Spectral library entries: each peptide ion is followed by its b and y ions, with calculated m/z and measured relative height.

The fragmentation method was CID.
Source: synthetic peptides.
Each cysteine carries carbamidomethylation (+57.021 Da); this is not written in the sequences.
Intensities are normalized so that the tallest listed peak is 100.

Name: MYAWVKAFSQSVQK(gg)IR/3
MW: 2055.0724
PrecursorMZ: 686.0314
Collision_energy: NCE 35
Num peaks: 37
288.203 6 y2
295.111 7 b2
329.703 2 y4 2+
366.148 12 b3
379.238 4 y5 2+
390.199 5 b6 2+
422.754 4 y6 2+
486.783 3 y7 2+
499.252 2 b8 2+
530.341 19 y3
542.768 4 b9 2+
552.228 6 b4
603.833 100 y9 2+
606.797 8 b10 2+
639.352 11 y10 2+
650.313 8 b11 2+
651.296 27 b5
658.399 74 y4
703.399 33 y11 2+
752.933 24 y12 2+
757.468 11 y5
763.877 4 b13 2+
779.391 14 b6
844.500 13 y6
845.973 39 y13 2+
850.428 6 b7
881.492 87 y14 2+
884.946 5 b14 2+
941.488 7 b15 2+
963.023 18 y15 2+
972.559 7 y7
997.496 6 b8
1059.591 11 y8
1084.528 2 b9
1206.659 15 y9
1212.587 3 b10
1299.619 1 b11

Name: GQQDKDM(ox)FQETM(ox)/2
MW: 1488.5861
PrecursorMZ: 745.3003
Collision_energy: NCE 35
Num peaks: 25
267.101 25 y2
396.144 10 y3
429.173 8 b4
483.703 3 b8 2+
524.202 26 y4
531.218 5 y8 2+
547.732 2 b9 2+
557.268 11 b5
588.731 3 y9 2+
612.253 12 b10 2+
652.760 39 y10 2+
662.777 77 b11 2+
671.271 49 y5
672.295 42 b6
716.790 5 y11 2+
818.306 12 y6
819.330 40 b7
933.333 25 y7
966.399 65 b8
1061.428 4 y8
1094.457 60 b9
1176.455 5 y9
1223.500 100 b10
1304.513 3 y10
1324.547 27 b11

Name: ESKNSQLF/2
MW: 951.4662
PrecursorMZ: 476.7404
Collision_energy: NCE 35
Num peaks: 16
166.086 100 y1
217.082 6 b2
279.170 43 y2
337.659 1 b6 2+
345.177 1 b3
368.703 3 y6 2+
394.201 35 b7 2+
407.229 4 y3
412.219 1 y7 2+
459.220 81 b4
494.261 4 y4
546.252 3 b5
608.304 3 y5
674.310 10 b6
736.399 7 y6
787.394 36 b7

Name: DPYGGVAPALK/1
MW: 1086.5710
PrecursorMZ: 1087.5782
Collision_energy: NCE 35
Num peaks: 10
428.287 11 y4
499.324 5 y5
589.262 2 b6
655.414 1 y7
660.299 6 b7
712.435 6 y8
828.389 3 b9
875.499 7 y9
941.473 11 b10
972.551 100 y10

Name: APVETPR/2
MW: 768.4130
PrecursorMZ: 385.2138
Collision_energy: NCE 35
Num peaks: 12
169.097 14 b2
175.119 6 y1
268.166 7 b3
272.172 4 y2
301.169 10 y5 2+
349.695 100 y6 2+
373.219 49 y3
397.208 3 b4
498.256 4 b5
502.262 28 y4
601.330 36 y5
698.383 2 y6

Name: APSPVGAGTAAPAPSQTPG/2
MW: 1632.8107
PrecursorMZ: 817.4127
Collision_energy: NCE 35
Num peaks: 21
274.140 3 y3
452.250 6 b5
509.272 1 b6
580.309 8 b7
586.283 56 y6
637.330 2 b8
657.320 2 y7
738.378 6 b9
754.373 100 y8
809.415 4 b10
825.410 26 y9
880.452 94 b11
896.447 6 y10
977.505 2 b12
997.495 2 y11
1048.542 72 b13
1054.516 9 y12
1182.575 10 y14
1232.627 3 b15
1360.686 10 b16
1461.733 41 b17

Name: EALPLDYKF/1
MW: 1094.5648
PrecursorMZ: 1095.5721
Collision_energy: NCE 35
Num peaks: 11
411.224 1 b4
457.245 27 y3
524.308 3 b5
572.271 13 y4
639.335 10 b6
685.356 2 y5
782.408 100 y6
802.398 26 b7
895.492 21 y7
930.493 9 b8
966.529 8 y8